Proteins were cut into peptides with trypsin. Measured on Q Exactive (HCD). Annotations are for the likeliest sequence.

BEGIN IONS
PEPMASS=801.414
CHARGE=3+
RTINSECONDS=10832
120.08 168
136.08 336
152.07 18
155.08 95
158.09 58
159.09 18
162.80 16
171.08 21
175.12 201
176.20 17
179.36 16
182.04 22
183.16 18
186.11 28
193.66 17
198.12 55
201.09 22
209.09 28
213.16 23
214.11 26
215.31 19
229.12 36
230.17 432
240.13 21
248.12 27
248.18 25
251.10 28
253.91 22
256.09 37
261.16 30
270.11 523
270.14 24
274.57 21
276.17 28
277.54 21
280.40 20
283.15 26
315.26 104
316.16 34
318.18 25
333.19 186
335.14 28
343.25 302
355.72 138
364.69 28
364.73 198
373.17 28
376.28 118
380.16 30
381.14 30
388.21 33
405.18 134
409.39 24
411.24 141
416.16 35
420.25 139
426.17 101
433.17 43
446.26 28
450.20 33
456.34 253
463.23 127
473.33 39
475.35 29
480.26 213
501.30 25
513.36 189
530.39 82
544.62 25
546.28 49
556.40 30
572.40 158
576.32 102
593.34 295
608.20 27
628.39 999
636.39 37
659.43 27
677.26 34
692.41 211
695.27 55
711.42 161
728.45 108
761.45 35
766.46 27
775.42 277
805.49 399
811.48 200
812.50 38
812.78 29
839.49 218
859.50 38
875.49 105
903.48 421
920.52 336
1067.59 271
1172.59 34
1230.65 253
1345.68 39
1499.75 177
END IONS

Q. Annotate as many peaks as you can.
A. 175.12 [y1], 276.17 [y2], 333.19 [y3], 480.26 [y4], 593.34 [y5], 692.41 [y6], 805.49 [y7], 920.52 [y8], 1067.59 [y9], 1230.65 [y10], 1345.68 [y11], 1499.75 [y13], 343.25 [b1], 456.34 [b2], 513.36 [b3], 628.39 [b4], 775.42 [b5], 903.48 [b6], 1172.59 [b9], 158.09 [y1-NH3], 316.16 [y3-NH3], 463.23 [y4-NH3], 576.32 [y5-NH3], 711.42 [b5-CH4SO], 839.49 [b6-CH4SO], 315.26 [a1], 875.49 [a6], 155.08 [PG internal], 213.16 [LV internal], 229.12 [DL internal], 261.16 [LF internal], 270.11 [PGD internal], 318.18 [LFG internal], 426.17 [DYF internal], 433.17 [PGDY internal], 695.27 [PGDYFD internal], 120.08 [imm. F], 136.08 [imm. Y], 230.17 [cleaved tag]

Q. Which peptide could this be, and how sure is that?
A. [+229.1629]-ILGDM[+15.9949]QPGDYFDLVLFGTR, probability 99%

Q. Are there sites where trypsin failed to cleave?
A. No missed sites.

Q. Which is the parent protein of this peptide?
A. Inter-alpha-trypsin inhibitor heavy chain H1 (ITIH1, P19827), residues 318 to 336.